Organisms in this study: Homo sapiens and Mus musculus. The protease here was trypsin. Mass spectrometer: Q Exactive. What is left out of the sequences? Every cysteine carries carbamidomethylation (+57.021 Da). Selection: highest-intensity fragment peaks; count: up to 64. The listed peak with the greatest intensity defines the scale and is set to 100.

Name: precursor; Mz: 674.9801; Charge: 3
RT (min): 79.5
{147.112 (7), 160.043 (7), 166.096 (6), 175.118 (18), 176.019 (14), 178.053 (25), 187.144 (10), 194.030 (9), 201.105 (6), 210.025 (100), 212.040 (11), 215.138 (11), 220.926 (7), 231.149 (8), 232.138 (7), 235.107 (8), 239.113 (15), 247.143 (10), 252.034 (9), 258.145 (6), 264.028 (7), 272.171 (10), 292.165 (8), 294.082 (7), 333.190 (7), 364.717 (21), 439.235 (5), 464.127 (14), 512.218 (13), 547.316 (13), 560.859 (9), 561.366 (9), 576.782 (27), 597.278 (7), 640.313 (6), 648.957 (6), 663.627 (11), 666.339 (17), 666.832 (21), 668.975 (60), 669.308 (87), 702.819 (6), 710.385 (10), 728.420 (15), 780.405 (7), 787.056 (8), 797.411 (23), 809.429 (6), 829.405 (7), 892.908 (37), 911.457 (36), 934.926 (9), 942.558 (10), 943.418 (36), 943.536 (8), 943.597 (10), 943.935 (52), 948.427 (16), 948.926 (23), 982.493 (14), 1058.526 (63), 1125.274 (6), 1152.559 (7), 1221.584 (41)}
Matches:
  HTGGGRESGSDAWKQYMR	90%
PTMs: none | Elemental formula: C84H127N29O28S | Calculated mass: 2021.9126 Da | Share of listed intensity explained: 30% | Bonds covered: 6 of 17 | Order taken from the database: G3-D11, W13-K14, Q15-M17
Peaks accounted for:
* 669.308 = prec-NH3(3+)
* 668.975 = prec-H2O(3+)
* 892.908 = y16(2+)
* 911.457 = y6
* 943.418 = y17(2+)
* 175.118 = y1
* 239.113 = b2
* 982.493 = y7
* 512.218 = b11-H2O(2+)
* 934.926 = y17-NH3(2+)
* 597.278 = y4